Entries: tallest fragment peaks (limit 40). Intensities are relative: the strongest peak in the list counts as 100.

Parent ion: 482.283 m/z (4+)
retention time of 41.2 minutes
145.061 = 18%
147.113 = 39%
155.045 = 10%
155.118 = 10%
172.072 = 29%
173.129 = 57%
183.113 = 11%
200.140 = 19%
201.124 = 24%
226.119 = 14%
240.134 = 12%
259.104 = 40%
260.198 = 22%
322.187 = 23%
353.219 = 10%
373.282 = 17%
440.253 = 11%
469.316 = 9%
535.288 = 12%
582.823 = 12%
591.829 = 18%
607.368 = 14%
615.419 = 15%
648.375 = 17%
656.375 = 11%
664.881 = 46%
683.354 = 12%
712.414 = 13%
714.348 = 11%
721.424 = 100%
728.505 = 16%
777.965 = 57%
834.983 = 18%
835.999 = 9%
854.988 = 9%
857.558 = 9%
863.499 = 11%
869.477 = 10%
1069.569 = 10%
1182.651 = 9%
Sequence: LSGNLLDREAELNKLIK 99%
Mods: none
Cleavages seen: 12 of 16
Observed mass: 1925.103 Da
Ion assignments: 147.113 = y1; 260.198 = y2; 373.282 = y3; 615.419 = y5; 728.505 = y6; 607.368 = y10^2+; 664.881 = y11^2+; 721.424 = y12^2+; 777.965 = y13^2+; 834.983 = y14^2+; 863.499 = y15^2+; 201.124 = b2; 1069.569 = b10; 535.288 = b10^2+; 656.375 = y11-NH3^2+; 712.414 = y12-H2O^2+; 854.988 = y15-NH3^2+; 183.113 = b2-H2O; 240.134 = b3-H2O; 173.129 = a2; 145.061 = int SG; 172.072 = int GN; 259.104 = int SGN; 469.316 = int LNKL

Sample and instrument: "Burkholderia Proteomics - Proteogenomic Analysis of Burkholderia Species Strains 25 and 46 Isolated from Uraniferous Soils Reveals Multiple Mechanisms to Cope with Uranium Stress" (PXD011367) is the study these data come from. Organism(s): Burkholderia sp. H5.7(2011). Recorded for this sample: strain: SRS-46; genome: SAMN08567954; material: cells; treatment: untreated (no uranium); dose: 0 µM uranium; time: 1 day; medium: 4 M medium with 0.04% yeast extract. The sample was digested using trypsin. Acquired on Q Exactive.